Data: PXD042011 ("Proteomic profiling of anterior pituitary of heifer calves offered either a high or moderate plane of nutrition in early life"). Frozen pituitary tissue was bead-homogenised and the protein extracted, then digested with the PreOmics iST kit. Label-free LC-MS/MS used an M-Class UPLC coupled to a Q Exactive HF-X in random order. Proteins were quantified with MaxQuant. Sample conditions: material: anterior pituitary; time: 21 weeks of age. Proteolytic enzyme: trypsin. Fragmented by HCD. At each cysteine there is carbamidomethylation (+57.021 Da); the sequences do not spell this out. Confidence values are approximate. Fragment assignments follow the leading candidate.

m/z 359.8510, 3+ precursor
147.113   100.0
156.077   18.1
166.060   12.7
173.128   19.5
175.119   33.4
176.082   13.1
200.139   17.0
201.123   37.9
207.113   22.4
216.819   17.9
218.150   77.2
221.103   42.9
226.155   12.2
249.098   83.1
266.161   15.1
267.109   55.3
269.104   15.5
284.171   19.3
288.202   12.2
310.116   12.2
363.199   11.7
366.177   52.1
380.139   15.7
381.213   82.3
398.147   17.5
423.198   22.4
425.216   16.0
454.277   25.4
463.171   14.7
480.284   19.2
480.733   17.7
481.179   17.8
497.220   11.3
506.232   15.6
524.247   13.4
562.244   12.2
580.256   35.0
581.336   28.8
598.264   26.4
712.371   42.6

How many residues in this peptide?
The peptide is 9 residues long.

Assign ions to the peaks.
147.113 [y(1)], 218.150 [y(2)], 381.213 [y(3)], 480.284 [y(4)], 712.371 [y(6)], 425.216 [y(7)++], 366.177 [b(3)], 497.220 [b(4)], 598.264 [b(5)], 200.139 [y(2)-H2O], 480.733 [y(8)-H2O++], 580.256 [b(5)-H2O], 201.123 [a(2)], 249.098 [int(EH-H2O)], 267.109 [int(EH)], 269.104 [int(HM)], 380.139 [int(EHM-H2O)], 398.147 [int(EHM)]

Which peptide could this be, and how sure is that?
VEHMTVYAK, probability 99%

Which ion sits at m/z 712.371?
m/z 712.371 = y(6); the last 6 residues (MTVYAK), charge 1+.